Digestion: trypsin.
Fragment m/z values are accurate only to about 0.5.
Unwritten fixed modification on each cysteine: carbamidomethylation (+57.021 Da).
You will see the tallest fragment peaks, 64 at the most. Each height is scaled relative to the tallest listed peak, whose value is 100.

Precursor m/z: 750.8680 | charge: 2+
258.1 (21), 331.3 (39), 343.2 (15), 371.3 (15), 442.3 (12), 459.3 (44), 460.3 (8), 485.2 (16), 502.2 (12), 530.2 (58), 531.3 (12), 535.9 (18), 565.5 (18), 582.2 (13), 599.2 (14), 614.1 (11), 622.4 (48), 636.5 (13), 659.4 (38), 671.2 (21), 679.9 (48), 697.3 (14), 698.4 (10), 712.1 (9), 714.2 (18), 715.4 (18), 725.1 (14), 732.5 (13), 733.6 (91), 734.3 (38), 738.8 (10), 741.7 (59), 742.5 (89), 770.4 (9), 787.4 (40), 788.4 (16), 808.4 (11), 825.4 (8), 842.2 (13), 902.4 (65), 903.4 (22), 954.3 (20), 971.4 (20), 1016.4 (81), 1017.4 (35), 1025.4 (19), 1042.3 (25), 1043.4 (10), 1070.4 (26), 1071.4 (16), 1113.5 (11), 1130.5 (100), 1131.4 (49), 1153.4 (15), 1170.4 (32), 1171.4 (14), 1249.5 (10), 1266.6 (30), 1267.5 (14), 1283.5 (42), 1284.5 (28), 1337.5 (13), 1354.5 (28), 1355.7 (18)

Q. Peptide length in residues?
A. Length: 14 residues.

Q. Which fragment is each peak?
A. 331.3 = y3 +IAK | 459.3 = y4 +Q | 530.2 = y5 +A | 659.4 = y6 +E | 787.4 = y7 +Q | 902.4 = y8 +D | 1016.4 = y9 +N | 1130.5 = y10 +N | 622.4 = y11^2 +L | 679.9 = y12^2 +D | 258.1 = b3 +AAD | 371.3 = b4 +L | 485.2 = b5 +N | 599.2 = b6 +N | 714.2 = b7 +D | 842.2 = b8 +Q | 971.4 = b9 +E | 1042.3 = b10 +A | 1170.4 = b11 +Q | 1283.5 = b12 +I | 1354.5 = b13 +A | 582.2 = b6-NH3 | 825.4 = b8-NH3 | 954.3 = b9-NH3 | 1025.4 = b10-NH3 | 1153.4 = b11-NH3 | 1337.5 = b13-NH3 | 741.7 = p-H2O^2 | 460.3 = y4+i | 531.3 = y5+i | 788.4 = y7+i | 903.4 = y8+i | 1017.4 = y9+i | 1043.4 = b10+i | 1131.4 = y10+i | 1171.4 = b11+i | 1284.5 = b12+i | 1355.7 = b13+i

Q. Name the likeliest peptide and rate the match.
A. AADLNNDQEAQIAK
Assignment confidence: 99%
Alternatives: -

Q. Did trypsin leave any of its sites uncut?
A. None.

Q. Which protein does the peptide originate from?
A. Hsp90 chaperone protein kinase-targeting subunit (A0A8W8JDB6), residues 72 to 85 (shared; other genes: 2).